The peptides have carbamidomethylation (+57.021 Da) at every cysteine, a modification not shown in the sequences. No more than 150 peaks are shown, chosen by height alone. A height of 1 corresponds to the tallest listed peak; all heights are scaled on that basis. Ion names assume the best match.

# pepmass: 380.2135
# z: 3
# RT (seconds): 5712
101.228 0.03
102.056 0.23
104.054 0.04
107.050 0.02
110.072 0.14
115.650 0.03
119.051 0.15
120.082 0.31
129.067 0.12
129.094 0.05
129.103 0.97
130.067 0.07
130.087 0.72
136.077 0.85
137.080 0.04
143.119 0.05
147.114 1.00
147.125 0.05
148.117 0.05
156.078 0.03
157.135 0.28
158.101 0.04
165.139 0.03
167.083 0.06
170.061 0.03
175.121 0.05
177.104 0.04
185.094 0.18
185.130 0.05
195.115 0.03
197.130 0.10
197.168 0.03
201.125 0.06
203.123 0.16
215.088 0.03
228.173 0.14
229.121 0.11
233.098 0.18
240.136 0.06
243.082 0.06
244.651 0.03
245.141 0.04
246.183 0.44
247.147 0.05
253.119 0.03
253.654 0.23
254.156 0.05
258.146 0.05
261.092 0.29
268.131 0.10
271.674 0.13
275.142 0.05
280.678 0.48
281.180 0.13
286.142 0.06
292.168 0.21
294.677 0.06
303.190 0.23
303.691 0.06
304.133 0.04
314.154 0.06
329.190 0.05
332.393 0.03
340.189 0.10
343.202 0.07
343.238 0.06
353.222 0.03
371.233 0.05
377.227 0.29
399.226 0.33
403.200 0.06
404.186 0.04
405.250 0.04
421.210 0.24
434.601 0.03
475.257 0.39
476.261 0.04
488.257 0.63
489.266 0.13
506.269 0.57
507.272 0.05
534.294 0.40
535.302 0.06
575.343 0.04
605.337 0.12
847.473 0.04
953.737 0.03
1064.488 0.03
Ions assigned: 147.114 (y1 +K), 246.183 (y2 +V), 377.227 (y3 +M), 506.269 (y4 +E), 605.337 (y5 +V), 847.473 (y7 +EL), 292.168 (b2 +YK), 421.210 (b3 +E), 534.294 (b4 +L), 129.103 (y1-H2O), 130.087 (y1-NH3), 228.173 (y2-H2O), 488.257 (y4-H2O), 275.142 (b2-NH3), 403.200 (b3-H2O), 404.186 (b3-NH3), 201.125 (int VE-CO), 229.121 (int VE), 233.098 (int EM-CO), 240.136 (int KE-H2O), 243.082 (int EM-H2O), 258.146 (int KE), 261.092 (int EM), 353.222 (int KEL-H2O), 371.233 (int KEL), 102.056 (imm E), 104.054 (imm M), 136.077 (imm Y), 137.080 (imm Y isotope), 148.117 (y1 isotope), 507.272 (y4 isotope), 535.302 (b4 isotope)
Candidates, best first:
  YKELVEMVK, 99%
Molecular formula: C52H87N11O15S
Monoisotopic mass: 1137.6104 Da
Precursor error: +7.3 ppm
Source protein: DnaJ homolog subfamily C member 2 (DNAJC2, Q99543)
Species: Homo sapiens

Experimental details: Sample: Homo sapiens. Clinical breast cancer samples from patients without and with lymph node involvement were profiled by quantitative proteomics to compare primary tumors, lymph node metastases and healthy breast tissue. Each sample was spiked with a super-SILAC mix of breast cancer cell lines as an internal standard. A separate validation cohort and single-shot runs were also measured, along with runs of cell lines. Sample details: material: cell line. Proteins were digested with trypsin. Fragmented by HCD.